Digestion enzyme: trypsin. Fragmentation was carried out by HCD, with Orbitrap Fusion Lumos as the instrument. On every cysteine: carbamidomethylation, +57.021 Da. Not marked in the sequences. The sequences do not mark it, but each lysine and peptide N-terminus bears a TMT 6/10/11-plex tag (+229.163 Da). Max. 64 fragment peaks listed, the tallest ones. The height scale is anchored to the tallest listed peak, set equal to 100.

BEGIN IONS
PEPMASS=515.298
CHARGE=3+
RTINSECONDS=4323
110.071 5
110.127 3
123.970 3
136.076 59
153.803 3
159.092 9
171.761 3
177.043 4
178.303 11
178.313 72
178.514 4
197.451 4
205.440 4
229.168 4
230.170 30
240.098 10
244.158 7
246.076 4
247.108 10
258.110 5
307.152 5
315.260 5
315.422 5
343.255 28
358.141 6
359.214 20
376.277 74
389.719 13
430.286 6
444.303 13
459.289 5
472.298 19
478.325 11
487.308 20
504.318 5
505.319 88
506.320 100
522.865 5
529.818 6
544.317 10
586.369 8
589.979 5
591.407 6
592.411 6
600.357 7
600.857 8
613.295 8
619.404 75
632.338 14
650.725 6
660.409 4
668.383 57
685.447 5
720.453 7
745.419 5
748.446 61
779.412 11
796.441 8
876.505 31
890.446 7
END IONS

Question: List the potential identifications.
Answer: LYIEQYEK
Confidence: 0.99

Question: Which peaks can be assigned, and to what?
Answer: 136.076 = immonium Y | 230.170 = tag ion | 240.098 = EQ-H2O internal | 244.158 = y2-H2O 2+ | 258.110 = EQ internal | 315.260 = a1 | 343.255 = b1 | 376.277 = y1 | 389.719 = y4-H2O 2+ | 478.325 = a2 | 487.308 = y2-H2O | 505.319 = y2 | 506.320 = b2 | 591.407 = a3 | 619.404 = b3 | 668.383 = y3 | 720.453 = a4 | 748.446 = b4 | 779.412 = y4-NH3 | 796.441 = y4 | 876.505 = b5

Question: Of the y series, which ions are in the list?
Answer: y1, y2, y3 and y4.

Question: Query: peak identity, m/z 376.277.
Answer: The ion at m/z 376.277 is y1, corresponding to the last residue (K), charge 1+.

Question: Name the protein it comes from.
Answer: Probable phosphoglucomutase, cytoplasmic 1 (At1g23190, O49299), residues 537 to 544 (other genes whose proteins hold it: 8).